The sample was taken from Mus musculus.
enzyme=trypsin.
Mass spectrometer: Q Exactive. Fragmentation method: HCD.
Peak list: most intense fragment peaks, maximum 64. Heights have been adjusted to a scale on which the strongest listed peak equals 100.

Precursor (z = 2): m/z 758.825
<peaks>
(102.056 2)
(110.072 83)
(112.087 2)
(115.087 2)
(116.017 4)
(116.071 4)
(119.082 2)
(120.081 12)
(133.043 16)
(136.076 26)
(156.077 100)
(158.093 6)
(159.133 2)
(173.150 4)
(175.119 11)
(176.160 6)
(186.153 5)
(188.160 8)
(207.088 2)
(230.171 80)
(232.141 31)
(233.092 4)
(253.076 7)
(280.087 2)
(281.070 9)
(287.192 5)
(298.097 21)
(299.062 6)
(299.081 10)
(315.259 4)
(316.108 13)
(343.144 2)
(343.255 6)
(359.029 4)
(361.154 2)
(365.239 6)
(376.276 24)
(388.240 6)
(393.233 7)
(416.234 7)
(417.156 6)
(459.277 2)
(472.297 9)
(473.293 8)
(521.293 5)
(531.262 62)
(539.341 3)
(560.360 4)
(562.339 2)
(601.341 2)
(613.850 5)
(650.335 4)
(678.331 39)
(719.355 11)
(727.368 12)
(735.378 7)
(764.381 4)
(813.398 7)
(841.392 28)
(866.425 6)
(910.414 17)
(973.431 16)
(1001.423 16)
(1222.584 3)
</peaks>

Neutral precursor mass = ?
M = (m/z − 1.00728) × 2 = 1515.635 Da.

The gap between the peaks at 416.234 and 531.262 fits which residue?
Subtraction gives 115.028, which matches the residue mass of aspartate (D) (115.027).

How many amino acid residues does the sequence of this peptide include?
It contains 10 residues.

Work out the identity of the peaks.
156.077 [y1]; 110.072 [Imm-H]; 230.171 [cleaved tag]; 531.262 [b3]; 678.331 [b4]; 841.392 [b5]; 136.076 [Imm-Y]; 298.097 [y2-H2O]; 133.043 [Imm-C(cam)]; 973.431 [a6]; 1001.423 [b6]; 316.108 [y2]; 120.081 [Imm-F]; 416.234 [b2]; 813.398 [a5]; 417.156 [y3]; 388.240 [a2]; 287.192 [b1]; 650.335 [a4]; 102.056 [Imm-E]; 361.154 [int C[+57.0215]VT]; 343.144 [int C[+57.0215]VT-H2O]

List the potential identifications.
[+229.1629]-GEDFYC[+57.0215]VTC[+57.0215]H - confident, 99%

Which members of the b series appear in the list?
b1, b2, b3, b4, b5 and b6.

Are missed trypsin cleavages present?
No missed cleavages.

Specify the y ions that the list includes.
y1, y2 and y3.